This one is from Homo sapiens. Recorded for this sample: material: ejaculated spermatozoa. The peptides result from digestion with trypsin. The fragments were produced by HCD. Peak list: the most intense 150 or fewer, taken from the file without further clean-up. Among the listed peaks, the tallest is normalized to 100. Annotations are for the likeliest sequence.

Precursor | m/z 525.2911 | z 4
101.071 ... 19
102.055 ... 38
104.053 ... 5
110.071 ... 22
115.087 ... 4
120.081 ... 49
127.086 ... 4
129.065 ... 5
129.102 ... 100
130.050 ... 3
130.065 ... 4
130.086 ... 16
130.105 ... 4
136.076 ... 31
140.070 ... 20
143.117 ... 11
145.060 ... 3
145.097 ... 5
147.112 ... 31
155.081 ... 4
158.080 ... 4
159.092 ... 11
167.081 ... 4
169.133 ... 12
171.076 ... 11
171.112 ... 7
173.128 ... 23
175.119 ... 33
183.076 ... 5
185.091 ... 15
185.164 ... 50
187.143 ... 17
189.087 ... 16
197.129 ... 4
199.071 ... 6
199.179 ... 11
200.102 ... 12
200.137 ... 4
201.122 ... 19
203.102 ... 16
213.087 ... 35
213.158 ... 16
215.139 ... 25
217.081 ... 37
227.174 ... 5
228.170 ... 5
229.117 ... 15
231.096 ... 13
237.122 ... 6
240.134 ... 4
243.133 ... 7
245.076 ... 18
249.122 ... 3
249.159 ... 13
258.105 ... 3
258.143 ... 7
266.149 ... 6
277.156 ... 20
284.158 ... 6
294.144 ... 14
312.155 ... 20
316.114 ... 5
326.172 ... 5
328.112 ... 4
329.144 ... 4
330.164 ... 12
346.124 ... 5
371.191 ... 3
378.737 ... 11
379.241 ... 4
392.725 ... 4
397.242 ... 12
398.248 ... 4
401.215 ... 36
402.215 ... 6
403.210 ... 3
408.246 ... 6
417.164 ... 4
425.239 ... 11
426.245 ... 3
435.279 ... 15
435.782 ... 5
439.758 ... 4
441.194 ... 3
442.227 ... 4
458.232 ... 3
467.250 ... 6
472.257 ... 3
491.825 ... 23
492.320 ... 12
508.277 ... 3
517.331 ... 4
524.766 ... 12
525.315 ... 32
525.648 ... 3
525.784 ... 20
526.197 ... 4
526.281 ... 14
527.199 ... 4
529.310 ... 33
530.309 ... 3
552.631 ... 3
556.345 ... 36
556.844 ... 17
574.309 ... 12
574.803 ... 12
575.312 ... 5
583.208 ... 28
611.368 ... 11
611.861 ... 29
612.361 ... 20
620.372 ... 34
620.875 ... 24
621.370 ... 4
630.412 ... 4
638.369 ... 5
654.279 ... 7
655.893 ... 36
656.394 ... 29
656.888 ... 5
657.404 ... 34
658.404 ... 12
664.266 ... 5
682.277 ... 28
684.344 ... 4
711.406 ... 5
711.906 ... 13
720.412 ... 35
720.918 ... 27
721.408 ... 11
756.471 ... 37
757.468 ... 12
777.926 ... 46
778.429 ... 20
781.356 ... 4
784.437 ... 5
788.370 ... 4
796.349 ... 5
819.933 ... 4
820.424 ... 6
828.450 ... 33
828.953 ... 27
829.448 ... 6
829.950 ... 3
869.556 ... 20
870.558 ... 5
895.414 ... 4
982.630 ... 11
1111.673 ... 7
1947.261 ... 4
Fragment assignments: 175.12 -> y1 +R; 401.22 -> y3 +PE; 529.31 -> y4 +K; 657.40 -> y5 +K; 756.47 -> y6 +V; 378.74 -> y6^2; 869.56 -> y7 +I; 435.28 -> y7^2; 982.63 -> y8 +L; 491.83 -> y8^2; 1111.67 -> y9 +E; 556.35 -> y9^2; 620.37 -> y10^2 +Q; 655.89 -> y11^2 +A; 720.41 -> y12^2 +E; 777.93 -> y13^2 +D; 828.45 -> y14^2 +T; 552.63 -> y14^3; 231.10 -> b2 +ET; 330.16 -> b3 +V; 788.37 -> b7; 611.37 -> y10-H2O^2; 611.86 -> y10-NH3^2; 711.41 -> y12-H2O^2; 711.91 -> y12-NH3^2; 819.93 -> y14-NH3^2; 213.09 -> b2-H2O; 312.16 -> b3-H2O; 425.24 -> b4-H2O; 102.06 -> a1; 203.10 -> a2; 173.13 -> int. TV-CO; 185.16 -> int. VI-CO; 187.14 -> int. IT-CO; 189.09 -> int. TD-CO; 197.13 -> int. IT-H2O; 199.07 -> int. TD-H2O; 199.18 -> int. LI-CO; 200.10 -> int. AQ; 201.12 -> int. TV; 213.16 -> int. VI; 215.14 -> int. IT; 217.08 -> int. TD; 227.17 -> int. LI; 228.17 -> int. VK; 243.13 -> int. EL; 245.08 -> int. DE; 258.11 -> int. QE; 316.11 -> int. DEA; 328.11 -> int. TDE-H2O; 329.14 -> int. EAQ; 346.12 -> int. TDE; 371.19 -> int. QEL; 417.16 -> int. TDEA; 442.23 -> int. AQEL; 101.07 -> imm(Q); 379.24 -> y6^2 iso1; 402.22 -> y3 iso1; 426.25 -> b4-H2O iso1; 435.78 -> y7^2 iso1; 530.31 -> y4 iso1; 556.84 -> y9^2 iso1; 612.36 -> y10-NH3^2 iso1; 620.88 -> y10^2 iso1; 656.39 -> y11^2 iso1; 658.40 -> y5 iso1; 720.92 -> y12^2 iso1; 757.47 -> y6 iso1; 778.43 -> y13^2 iso1; 828.95 -> y14^2 iso1; 829.45 -> y14^2 iso2; 829.95 -> y14^2 iso3; 870.56 -> y7 iso1
Interpretation: ETVITDEAQELIVKKPER
Estimated probability: 99%
Other possibilities: none found
Modifications: none | Calculated mass: 2097.1317 Da | Precursor error: +1.7 ppm | Share of listed intensity explained: 61% | Backbone bonds with an ion: 15 of 17 | From protein: Androglobin (ADGB, Q8N7X0) | Residues: 487-504 | Species: Homo sapiens | Stretches of unproven order: E1-T2, P16-E17